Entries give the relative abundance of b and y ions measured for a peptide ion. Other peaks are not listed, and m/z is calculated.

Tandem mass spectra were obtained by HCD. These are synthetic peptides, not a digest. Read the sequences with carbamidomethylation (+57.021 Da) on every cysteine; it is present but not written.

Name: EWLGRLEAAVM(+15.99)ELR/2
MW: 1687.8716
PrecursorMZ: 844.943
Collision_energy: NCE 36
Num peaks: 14
175.12 66 y1+
288.20 100 y2+
316.13 30 b2+
417.25 4 y3+
429.21 2 b3+
513.77 9 b9++
642.34 12 b5+
780.42 12 y13++
805.42 5 y7+
884.46 21 b7+
934.47 4 y8+
955.50 10 b8+
1026.54 19 b9+
1125.61 23 b10+

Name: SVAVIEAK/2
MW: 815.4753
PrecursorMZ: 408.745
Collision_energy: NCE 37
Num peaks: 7
147.11 100 y1+
187.11 48 b2+
218.15 62 y2+
258.14 22 b3+
347.19 29 y3+
460.28 36 y4+
630.38 42 y6+

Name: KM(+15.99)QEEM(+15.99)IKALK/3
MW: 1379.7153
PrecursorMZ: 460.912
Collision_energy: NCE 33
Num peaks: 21
147.11 100 y1+
260.20 39 y2+
276.14 16 b2+
286.71 8 y5++
331.23 72 y3+
331.64 6 b5++
360.23 6 y6++
404.20 14 b3+
459.33 70 y4+
489.27 7 y8++
533.24 29 b4+
553.30 6 y9++
561.27 21 b9++
572.41 43 y5+
626.82 12 y10++
662.28 34 b5+
719.45 12 y6+
809.32 16 b6+
848.49 12 y7+
922.40 20 b7+
977.53 13 y8+

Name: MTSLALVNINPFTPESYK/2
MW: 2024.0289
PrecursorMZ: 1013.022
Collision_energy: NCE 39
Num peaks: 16
147.11 13 y1+
233.10 16 b2+
310.18 19 y2+
320.13 8 b3+
397.21 31 y3+
433.21 5 b4+
504.25 12 b5+
526.25 6 y4+
617.33 3 b6+
623.30 100 y5+
724.35 22 y6+
871.42 5 y7+
968.47 23 y8+
1082.52 6 y9+
1195.60 3 y10+
1309.64 4 y11+

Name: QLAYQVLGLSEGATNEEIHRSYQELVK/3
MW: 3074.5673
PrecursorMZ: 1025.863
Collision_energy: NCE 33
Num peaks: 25
147.11 33 y1+
242.15 83 b2+
246.18 11 y2+
313.19 100 b3+
359.27 24 y3+
476.25 29 b4+
488.31 15 y4+
604.31 16 b5+
703.38 14 b6+
873.44 23 y14++
937.47 25 y16++
1002.00 11 y17++
1022.56 25 y8+
1027.51 14 b19++
1045.51 37 y18++
1102.05 9 y19++
1130.56 58 y20++
1159.62 18 y9+
1187.11 61 y21++
1236.64 24 y22++
1300.67 13 y23++
1382.20 13 y24++
1417.72 12 y25++
1644.83 11 y13+
1745.88 10 y14+

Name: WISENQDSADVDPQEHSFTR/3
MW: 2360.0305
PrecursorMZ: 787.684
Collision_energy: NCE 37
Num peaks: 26
175.12 10 y1+
276.17 5 y2+
300.17 8 b2+
324.17 6 y5++
387.20 3 b3+
423.24 6 y3+
452.72 2 y7++
501.24 29 y8++
510.27 18 y4+
558.76 3 y9++
608.29 2 y10++
647.33 29 y5+
665.80 2 y11++
701.32 1 y12++
744.84 2 y13++
758.35 3 b6+
776.37 19 y6+
802.35 2 y14++
904.43 8 y7+
1001.48 100 y8+
1116.51 15 y9+
1215.58 7 y10+
1330.60 7 y11+
1401.64 3 y12+
1488.67 4 y13+
1603.70 3 y14+

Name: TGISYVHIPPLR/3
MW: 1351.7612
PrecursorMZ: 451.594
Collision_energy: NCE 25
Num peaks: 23
159.08 23 b2+
175.12 3 y1+
241.66 9 y4++
272.16 7 b3+
359.19 1 b4+
366.73 17 y6++
379.70 9 b7++
385.26 5 y3+
416.26 10 y7++
436.24 2 b8++
482.31 88 y4+
497.80 12 y8++
541.31 100 y9++
595.39 18 y5+
597.85 51 y10++
621.32 1 b6+
626.36 71 y11++
732.45 17 y6+
758.38 9 b7+
831.52 4 y7+
871.47 1 b8+
994.58 1 y8+
1081.62 1 y9+

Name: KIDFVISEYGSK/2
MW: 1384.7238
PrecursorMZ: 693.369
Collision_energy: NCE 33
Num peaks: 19
147.11 32 y1+
234.14 21 y2+
242.19 19 b2+
291.17 37 y3+
357.21 27 b3+
454.23 71 y4+
504.28 8 b4+
583.27 20 y5+
603.35 18 b5+
670.30 66 y6+
716.43 10 b6+
783.39 73 y7+
882.46 39 y8+
932.51 10 b8+
1029.53 37 y9+
1144.55 100 y10+
1152.59 5 b10+
1239.63 8 b11+
1257.64 36 y11+

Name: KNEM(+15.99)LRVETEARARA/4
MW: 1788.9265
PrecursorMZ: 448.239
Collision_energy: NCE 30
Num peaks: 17
237.15 3 y4++
243.15 1 b2+
272.67 42 y5++
317.19 1 y3+
334.85 1 y9+++
372.19 1 b3+
386.88 1 y10+++
387.71 4 y7++
424.58 2 y11+++
444.24 100 b7++
473.59 3 y12+++
501.77 4 y9++
508.76 1 b8++
516.60 12 y13+++
554.62 77 y14+++
559.29 2 b9++
623.81 7 b10++

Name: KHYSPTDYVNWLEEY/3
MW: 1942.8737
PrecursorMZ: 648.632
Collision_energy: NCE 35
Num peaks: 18
182.08 100 y1+
266.16 4 b2+
311.12 6 y2+
415.20 4 b7++
429.22 6 b3+
440.17 1 y3+
496.73 7 b8++
516.26 5 b4+
546.26 6 b9++
603.28 15 b10++
696.32 13 b11++
714.36 1 b6+
752.86 3 b12++
817.39 3 b13++
829.38 5 b7+
992.45 5 b8+
1091.52 4 b9+
1205.56 9 b10+

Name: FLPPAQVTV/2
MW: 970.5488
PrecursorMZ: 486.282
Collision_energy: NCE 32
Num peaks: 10
118.09 100 y1+
219.13 52 y2+
261.16 21 b2+
358.21 6 b3+
455.27 5 b4+
526.30 6 b5+
654.36 25 b6+
711.40 53 y7+
753.43 12 b7+
854.48 30 b8+

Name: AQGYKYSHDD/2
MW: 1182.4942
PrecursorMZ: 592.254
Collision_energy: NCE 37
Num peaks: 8
134.04 27 y1+
200.10 100 b2+
257.12 38 b3+
386.13 77 y3+
473.16 50 y4+
636.23 50 y5+
764.32 25 y6+
984.41 45 y8+

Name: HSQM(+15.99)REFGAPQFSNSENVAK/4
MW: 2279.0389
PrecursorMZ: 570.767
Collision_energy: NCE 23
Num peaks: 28
147.11 3 y1+
218.15 4 y2+
225.10 1 b2+
381.19 3 y7++
386.51 1 b10+++
424.71 5 y8++
429.20 9 b11+++
431.26 1 y4+
478.22 6 b12+++
495.22 4 b8++
498.24 9 y9++
507.23 8 b13+++
530.74 73 b9++
560.30 7 y5+
562.27 25 y10++
574.25 7 b15+++
579.26 8 b10++
610.80 2 y11++
643.29 100 b11++
647.34 18 y6+
688.31 1 b18+++
716.82 27 b12++
760.34 4 b13++
761.38 30 y7+
848.41 26 y8+
982.42 2 b17++
995.48 15 y9+
1060.46 2 b9+